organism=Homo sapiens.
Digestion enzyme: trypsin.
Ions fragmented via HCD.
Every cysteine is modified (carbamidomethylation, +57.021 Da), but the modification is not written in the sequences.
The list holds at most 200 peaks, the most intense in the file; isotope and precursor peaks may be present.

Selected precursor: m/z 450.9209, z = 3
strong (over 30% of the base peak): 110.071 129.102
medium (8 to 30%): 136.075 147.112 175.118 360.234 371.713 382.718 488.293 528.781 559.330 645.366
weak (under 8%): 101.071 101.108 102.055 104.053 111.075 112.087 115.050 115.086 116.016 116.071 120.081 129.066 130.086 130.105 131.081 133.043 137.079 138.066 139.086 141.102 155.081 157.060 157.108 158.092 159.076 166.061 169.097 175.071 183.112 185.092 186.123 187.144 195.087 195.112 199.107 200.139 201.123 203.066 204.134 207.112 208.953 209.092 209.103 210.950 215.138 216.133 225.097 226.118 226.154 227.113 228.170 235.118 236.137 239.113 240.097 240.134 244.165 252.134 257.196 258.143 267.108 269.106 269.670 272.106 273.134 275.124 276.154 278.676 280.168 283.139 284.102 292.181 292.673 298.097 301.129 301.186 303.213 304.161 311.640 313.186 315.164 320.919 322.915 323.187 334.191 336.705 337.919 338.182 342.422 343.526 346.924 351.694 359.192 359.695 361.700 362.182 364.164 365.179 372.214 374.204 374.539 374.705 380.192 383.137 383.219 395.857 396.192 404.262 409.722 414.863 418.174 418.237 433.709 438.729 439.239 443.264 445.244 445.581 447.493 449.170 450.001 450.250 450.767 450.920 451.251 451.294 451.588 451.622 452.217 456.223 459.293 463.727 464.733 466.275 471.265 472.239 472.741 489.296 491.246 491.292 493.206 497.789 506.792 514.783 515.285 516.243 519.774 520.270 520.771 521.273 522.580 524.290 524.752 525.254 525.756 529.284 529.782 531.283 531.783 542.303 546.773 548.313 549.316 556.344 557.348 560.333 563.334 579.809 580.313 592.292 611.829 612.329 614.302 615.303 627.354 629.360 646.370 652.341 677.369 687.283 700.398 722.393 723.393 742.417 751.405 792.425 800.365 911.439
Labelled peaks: 136.075 [Imm-Y], 175.118 [y1], 559.330 [y5], 360.234 [y3], 488.293 [y4], 450.920 [precursor^3+], 722.393 [y6], 451.251 [precursor^3+ iso1], 186.123 [b2], 101.071 [Imm-Q], 580.313 [b11-17^2+], 560.333 [y5 iso1], 612.329 [b6-17], 445.244 [precursor-17^3+], 611.829 [y11^2+], 451.588 [precursor^3+ iso2], 445.581 [precursor-17^3+ iso1], 280.168 [y5^2+], 303.213 [y2], 101.108 [a1], 723.393 [y6 iso1], 629.360 [b6], 112.087 [Imm-R-17], 489.296 [y4 iso1], 542.303 [y5-17], 236.137 [y4-17^2+], 169.097 [b2-17], 361.700 [y6^2+], 792.425 [b7], 471.265 [y4-17], 157.108 [y1-18], 137.079 [Imm-Y iso1], 158.092 [y1-17]
Peptide candidates:
  KGKDSLYAQGKR	99%
Error: -0.5 ppm
Share of listed intensity explained: 22%
Bonds covered: 8 of 11
Protein match: Large ribosomal subunit protein eL42 (RPL36A, P83881)
Protein positions: 28-39
Organism: Homo sapiens
Stretches of unproven order: K3-L6
Probably mixed in: KKGEPHHELPPGSTKR/4 at m/z 450.25, with 257.196 [b2], 404.262 [y3], 491.292 [y4], 548.313 [y5], 645.366 [y6], 677.369 [b6], 742.417 [y7]